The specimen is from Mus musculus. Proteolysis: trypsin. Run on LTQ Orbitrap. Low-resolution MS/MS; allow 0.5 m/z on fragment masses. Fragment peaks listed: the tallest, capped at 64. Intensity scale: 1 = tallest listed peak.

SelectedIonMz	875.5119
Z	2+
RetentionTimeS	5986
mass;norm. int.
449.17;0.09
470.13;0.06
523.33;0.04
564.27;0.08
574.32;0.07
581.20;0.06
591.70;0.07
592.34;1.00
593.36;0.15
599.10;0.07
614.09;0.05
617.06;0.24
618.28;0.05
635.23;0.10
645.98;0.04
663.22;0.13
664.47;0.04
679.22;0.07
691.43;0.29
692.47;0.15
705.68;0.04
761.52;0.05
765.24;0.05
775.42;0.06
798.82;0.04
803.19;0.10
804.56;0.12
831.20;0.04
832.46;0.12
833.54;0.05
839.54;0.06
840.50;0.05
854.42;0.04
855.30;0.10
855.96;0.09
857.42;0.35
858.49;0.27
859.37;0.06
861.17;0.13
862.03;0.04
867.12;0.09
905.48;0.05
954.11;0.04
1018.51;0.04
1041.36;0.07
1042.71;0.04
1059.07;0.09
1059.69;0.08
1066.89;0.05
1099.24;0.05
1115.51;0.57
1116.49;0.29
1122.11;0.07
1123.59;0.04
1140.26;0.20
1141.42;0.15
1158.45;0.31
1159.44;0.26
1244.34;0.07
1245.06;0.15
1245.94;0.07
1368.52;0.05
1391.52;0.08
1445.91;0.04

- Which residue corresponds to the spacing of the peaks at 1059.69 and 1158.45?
  gap=98.76; residue=valine (V); residue mass=99.07

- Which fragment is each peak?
  592.34 → y_5+
691.43 → y_6+
804.56 → y_7+
905.48 → y_8+
1018.51 → y_9+
1115.51 → y_10+
635.23 → b_6+
1059.69 → b_10+
1158.45 → b_11+
574.32 → y_5-H2O+
593.36 → y_5+ 13C
692.47 → y_6+ 13C
1116.49 → y_10+ 13C
1159.44 → b_11+ 13C

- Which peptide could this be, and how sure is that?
  GSLTFEPLTLVPIQTK(+6.02) (confidence 99%)

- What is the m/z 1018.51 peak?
  The identity of the m/z 1018.51 peak is y_9+: the last 9 residues (LTLVPIQTK), charge 1+.